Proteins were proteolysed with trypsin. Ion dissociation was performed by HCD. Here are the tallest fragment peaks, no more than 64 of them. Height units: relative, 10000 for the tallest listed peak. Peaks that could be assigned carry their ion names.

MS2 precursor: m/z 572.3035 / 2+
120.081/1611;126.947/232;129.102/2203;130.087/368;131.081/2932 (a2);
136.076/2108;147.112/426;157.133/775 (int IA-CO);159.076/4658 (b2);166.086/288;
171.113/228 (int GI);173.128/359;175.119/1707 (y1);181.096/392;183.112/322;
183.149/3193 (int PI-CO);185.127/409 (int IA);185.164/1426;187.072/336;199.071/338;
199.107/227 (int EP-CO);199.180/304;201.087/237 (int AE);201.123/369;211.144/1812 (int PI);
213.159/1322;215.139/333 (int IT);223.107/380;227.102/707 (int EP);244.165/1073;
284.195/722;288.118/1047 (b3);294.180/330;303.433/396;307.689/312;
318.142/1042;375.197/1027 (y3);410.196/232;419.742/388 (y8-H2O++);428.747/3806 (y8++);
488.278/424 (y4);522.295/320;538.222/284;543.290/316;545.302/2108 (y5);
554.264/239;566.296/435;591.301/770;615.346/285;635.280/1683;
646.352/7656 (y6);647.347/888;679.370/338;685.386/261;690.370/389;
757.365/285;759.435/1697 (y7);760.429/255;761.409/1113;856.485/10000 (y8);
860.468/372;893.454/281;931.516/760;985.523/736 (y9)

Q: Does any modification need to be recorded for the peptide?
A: No, there is none to report.

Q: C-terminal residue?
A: R = arginine.

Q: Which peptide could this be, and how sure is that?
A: SAEPITGIAER
Certainty: almost certain, 99%
Next best: none close